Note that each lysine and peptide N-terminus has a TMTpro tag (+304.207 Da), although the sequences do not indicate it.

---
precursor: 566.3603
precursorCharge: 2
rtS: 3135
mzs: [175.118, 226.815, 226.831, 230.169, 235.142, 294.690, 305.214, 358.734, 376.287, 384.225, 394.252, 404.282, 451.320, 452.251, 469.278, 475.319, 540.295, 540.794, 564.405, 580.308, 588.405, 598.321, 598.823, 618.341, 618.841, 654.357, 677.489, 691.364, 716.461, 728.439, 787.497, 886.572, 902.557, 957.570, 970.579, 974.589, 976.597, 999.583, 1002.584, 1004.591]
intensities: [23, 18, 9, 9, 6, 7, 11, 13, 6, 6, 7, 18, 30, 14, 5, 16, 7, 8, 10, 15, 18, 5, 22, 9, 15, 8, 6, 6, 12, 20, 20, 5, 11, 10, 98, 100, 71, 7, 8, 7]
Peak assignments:
175.118: y1+
728.439: y7+
404.282: b1+
475.319: b2+
588.405: b3+
716.461: b4+
787.497: b5+
886.572: b6+
376.287: a1+
384.225: int AIQA
305.214: intact tag
Peptide matches:
* VAIQAVAR, almost certain
Chemical formula: C44[13C]7H91N13[15N]2O13
Calculated monoisotopic mass: 1130.7096 Da
Mass error: -3.2 ppm
Matched intensity: 22%
Bonds covered: 7 of 7
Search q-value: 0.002
Species: Bdellovibrio bacteriovorus
Measured neutral mass: 1130.706 Da

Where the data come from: In terms of species, the sample is from Bdellovibrio bacteriovorus HD100. The sample: strain: HD100 and K-12 MG1655; material: cell pellet; genotype: wild type; medium: Ca/HEPES buffer. Proteins were cut into peptides with trypsin. Spectra from Orbitrap Fusion Lumos.